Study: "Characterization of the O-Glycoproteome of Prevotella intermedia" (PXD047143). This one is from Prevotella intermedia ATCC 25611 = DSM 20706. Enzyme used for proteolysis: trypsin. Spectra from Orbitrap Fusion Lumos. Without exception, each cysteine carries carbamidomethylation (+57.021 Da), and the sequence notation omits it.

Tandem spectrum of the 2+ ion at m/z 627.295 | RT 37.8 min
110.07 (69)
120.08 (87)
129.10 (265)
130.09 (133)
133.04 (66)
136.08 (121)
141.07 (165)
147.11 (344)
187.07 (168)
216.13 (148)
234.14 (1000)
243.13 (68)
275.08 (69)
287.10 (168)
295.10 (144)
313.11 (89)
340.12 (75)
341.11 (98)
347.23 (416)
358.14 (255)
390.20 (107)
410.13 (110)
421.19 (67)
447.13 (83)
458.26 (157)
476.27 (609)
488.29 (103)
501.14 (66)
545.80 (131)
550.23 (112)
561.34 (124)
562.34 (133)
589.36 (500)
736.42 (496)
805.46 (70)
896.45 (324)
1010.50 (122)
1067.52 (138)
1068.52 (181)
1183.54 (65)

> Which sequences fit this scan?
- AN(+0.98)GNCFIEISK - 98%

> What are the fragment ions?
120.08 (Imm-F) | 129.10 (y1-H2O+) | 130.09 (y1-NH3+) | 133.04 (Imm-C(cam)) | 147.11 (y1+) | 187.07 (b2+) | 216.13 (y2-H2O+) | 234.14 (y2+) | 243.13 (int. IE) | 275.08 (int. NC) | 287.10 (int. N(+0.98)GN) | 340.12 (b4-H2O+) | 341.11 (b4-NH3+) | 347.23 (y3+) | 358.14 (b4+) | 390.20 (int. FIE) | 421.19 (int. CFI) | 447.13 (int. N(+0.98)GNC) | 458.26 (y4-H2O+) | 476.27 (y4+) | 501.14 (b5-NH3+) | 550.23 (int. CFIE) | 589.36 (y5+) | 736.42 (y6+) | 896.45 (y7+) | 1010.50 (y8+) | 1067.52 (y9+) | 1068.52 (y9+ isotope)

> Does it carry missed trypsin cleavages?
It has none.

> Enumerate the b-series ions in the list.
b2 and b4.

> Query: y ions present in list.
y1, y2, y3, y4, y5, y6, y7, y8 and y9.